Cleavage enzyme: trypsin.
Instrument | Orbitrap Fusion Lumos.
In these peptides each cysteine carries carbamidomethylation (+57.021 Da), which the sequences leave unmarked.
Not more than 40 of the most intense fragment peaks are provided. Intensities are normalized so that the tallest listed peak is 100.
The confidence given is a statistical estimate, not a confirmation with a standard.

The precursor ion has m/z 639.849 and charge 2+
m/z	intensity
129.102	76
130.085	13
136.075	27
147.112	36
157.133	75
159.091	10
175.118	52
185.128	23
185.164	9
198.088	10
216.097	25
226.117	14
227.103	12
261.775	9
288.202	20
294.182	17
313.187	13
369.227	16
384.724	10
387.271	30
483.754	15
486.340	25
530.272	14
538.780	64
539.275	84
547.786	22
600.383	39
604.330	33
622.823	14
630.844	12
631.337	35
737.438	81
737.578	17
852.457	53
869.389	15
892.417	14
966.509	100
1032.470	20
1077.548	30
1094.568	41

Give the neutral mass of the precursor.
Computed: 1277.683 Da. Method: (m/z − 1.00728) × 2.

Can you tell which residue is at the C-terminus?
Residue: arginine (R).

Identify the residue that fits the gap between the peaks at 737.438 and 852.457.
For a gap of 115.019, the match is aspartate (D), with residue mass 115.027.

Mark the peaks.
- 175.118: y1
- 288.202: y2
- 387.271: y3
- 486.340: y4
- 600.383: y5
- 737.438: y6
- 369.227: y6^2
- 852.457: y7
- 966.509: y8
- 483.754: y8^2
- 1094.568: y9
- 547.786: y9^2
- 604.330: y10^2
- 185.128: b2
- 313.187: b3
- 892.417: b8
- 1077.548: y9-17
- 538.780: y9-18^2
- 539.275: y9-17^2
- 157.133: a2
- 630.844: p-18^2
- 631.337: p-17^2

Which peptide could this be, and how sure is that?
1) ALQNDHNVVLR: 99%

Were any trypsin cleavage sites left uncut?
None.

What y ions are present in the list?
y1, y2, y3, y4, y5, y6, y7, y8, y9 and y10.

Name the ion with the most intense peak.
Assignment for m/z 966.509: y8, i.e. the last 8 residues (NDHNVVLR), charge 1+.